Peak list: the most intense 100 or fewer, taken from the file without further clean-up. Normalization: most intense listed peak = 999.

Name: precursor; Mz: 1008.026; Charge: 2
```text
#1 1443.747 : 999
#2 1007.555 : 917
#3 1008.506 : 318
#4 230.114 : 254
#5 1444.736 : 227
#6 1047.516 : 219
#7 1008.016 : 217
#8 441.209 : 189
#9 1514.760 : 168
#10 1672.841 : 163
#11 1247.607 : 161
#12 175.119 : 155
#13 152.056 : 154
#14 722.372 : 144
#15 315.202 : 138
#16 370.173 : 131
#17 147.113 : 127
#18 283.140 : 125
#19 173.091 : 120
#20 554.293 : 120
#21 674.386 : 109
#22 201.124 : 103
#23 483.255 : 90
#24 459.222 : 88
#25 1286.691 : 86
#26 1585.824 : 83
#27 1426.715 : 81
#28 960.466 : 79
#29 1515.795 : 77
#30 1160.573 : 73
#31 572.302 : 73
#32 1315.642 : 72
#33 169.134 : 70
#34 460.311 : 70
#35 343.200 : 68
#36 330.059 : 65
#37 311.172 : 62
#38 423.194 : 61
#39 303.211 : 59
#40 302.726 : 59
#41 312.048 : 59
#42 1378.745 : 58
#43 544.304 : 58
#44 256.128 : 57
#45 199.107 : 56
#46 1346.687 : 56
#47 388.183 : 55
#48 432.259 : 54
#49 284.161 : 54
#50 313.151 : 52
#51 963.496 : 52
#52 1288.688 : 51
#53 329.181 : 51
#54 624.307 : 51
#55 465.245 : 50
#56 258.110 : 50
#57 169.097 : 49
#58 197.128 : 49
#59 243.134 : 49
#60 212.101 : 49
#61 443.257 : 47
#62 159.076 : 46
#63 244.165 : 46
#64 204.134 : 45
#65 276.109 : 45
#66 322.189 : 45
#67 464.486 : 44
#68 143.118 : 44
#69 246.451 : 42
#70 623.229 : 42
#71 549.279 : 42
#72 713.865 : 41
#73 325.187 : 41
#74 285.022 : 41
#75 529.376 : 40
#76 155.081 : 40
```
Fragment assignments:
| m/z | ion |
|---|---|
| 147.11 | y(1) +K |
| 303.21 | y(2) +R |
| 432.26 | y(3) +E |
| 674.39 | y(5) +LE |
| 960.47 | y(8) +GND |
| 1047.52 | y(9) +S |
| 1160.57 | y(10) +I |
| 1247.61 | y(11) +S |
| 624.31 | y(11)²⁺ |
| 1346.69 | y(12) +V |
| 1443.75 | y(13) +P |
| 722.37 | y(13)²⁺ |
| 1514.76 | y(14) +A |
| 1585.82 | y(15) +A |
| 1672.84 | y(16) +S |
| 173.09 | b(2) +TA |
| 230.11 | b(3) +G |
| 343.20 | b(4) +I |
| 572.30 | b(7) +SAA |
| 1426.72 | y(13)-NH3 |
| 713.87 | y(13)-NH3²⁺ |
| 155.08 | b(2)-H2O |
| 212.10 | b(3)-H2O |
| 325.19 | b(4)-H2O |
| 483.26 | b(6)-H2O |
| 554.29 | b(7)-H2O |
| 315.20 | a(4) |
| 544.30 | a(7) |
| 1008.02 | precursor²⁺ |
| 159.08 | SA internal |
| 169.10 | AP internal |
| 169.13 | PV-CO internal |
| 197.13 | PV internal |
| 201.12 | IS internal |
| 243.13 | LE internal |
| 284.16 | PVS internal |
| 329.18 | AGIS internal |
Candidates, best first: {"TAGISAAPVSISGNDLEERK": 0.99}
Calculated monoisotopic mass: 2014.0331 Da | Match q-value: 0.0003 | Species: Caenorhabditis elegans | Precursor neutral mass: 2014.037 Da

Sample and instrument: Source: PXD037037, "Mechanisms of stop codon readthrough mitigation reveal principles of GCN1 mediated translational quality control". The study's record names Caenorhabditis elegans and Homo sapiens. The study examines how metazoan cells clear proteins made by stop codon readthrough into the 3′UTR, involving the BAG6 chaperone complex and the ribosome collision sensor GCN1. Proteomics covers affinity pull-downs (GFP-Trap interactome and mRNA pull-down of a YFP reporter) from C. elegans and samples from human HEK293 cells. Enzyme used for proteolysis: trypsin. Fragment spectra were generated by HCD and measured on Q Exactive HF.